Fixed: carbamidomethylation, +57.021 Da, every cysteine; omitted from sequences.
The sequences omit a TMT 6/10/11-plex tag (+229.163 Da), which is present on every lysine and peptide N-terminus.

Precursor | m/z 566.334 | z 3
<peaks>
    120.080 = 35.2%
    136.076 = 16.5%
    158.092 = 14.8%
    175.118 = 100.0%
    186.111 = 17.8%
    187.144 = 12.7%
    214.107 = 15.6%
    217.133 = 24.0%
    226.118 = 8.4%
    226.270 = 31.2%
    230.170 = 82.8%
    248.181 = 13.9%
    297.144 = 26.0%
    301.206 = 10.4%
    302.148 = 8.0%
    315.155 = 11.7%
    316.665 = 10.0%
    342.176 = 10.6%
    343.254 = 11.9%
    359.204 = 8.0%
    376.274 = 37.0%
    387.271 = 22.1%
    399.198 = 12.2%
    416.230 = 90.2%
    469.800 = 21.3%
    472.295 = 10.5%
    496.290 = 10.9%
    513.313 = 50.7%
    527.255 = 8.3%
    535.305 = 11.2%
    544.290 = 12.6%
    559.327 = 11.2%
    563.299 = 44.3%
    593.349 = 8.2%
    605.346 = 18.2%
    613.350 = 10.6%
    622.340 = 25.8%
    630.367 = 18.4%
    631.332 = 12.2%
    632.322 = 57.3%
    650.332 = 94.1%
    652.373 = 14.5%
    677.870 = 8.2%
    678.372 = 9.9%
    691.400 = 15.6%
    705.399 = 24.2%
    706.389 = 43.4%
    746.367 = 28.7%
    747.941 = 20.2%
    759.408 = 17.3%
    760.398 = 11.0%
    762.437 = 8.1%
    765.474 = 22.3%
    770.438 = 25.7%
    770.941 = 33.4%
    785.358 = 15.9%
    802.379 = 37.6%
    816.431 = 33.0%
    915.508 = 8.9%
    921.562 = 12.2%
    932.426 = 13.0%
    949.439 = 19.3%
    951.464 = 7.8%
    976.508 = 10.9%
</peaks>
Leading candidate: LESAEGVLRPGAIR
Certainty: near certain, 99%
Modified residues: only the fixed ones | Chemical formula: C71[13C]4H130N21[15N]O22 | Calculated mass: 1695.9835 Da | Share of listed intensity explained: 32% | Bonds covered: 9 of 13 | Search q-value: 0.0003 | Organism: Homo sapiens | Observed mass: 1695.980 Da | Order not shown by the fragments: V7-R9, P10-A12
Marked peaks:
158.092 y1-NH3
175.118 y1
226.118 internal PGA
230.170 tag ion
343.254 b1
469.800 y9^2
472.295 b2
496.290 y5-NH3
513.313 y5
559.327 b3
613.350 y12^2
630.367 b4
677.870 y13^2
678.372 y13^2+i
705.399 b12^2
759.408 b5
765.474 y7-NH3
816.431 b6
921.562 y9-NH3

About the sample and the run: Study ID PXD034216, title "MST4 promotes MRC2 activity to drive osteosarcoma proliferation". Biological source: Homo sapiens. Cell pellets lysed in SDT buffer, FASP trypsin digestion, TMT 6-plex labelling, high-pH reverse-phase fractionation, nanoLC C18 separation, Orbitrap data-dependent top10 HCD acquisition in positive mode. Sample conditions: strain: SaOS-2; material: osteosarcoma cells; tmt mix: MST4 overexpression and empty vector control, three replicates each. Protease: trypsin. The mass spectrometer used was Orbitrap Fusion, with HCD as the fragmentation method.